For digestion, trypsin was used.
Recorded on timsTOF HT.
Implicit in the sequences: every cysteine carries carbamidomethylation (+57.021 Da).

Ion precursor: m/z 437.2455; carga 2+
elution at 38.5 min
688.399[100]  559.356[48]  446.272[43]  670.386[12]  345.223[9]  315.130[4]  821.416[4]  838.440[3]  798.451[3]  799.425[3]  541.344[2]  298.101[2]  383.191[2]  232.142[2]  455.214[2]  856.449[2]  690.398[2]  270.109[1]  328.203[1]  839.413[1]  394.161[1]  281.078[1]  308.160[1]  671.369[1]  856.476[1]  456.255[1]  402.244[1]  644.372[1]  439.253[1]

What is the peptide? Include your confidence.
1) GQELTIGR 0.99

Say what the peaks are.
688.399 (y6+) | 559.356 (y5+) | 446.272 (y4+) | 670.386 (y6-H2O+) | 345.223 (y3+) | 315.130 (b3+) | 798.451 (y7-H2O+) | 799.425 (y7-NH3+) | 541.344 (y5-H2O+) | 298.101 (b3-NH3+) | 232.142 (y2+) | 671.369 (y6-NH3+)

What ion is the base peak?
m/z 688.399 = y6+; the last 6 residues (ELTIGR), charge 1+.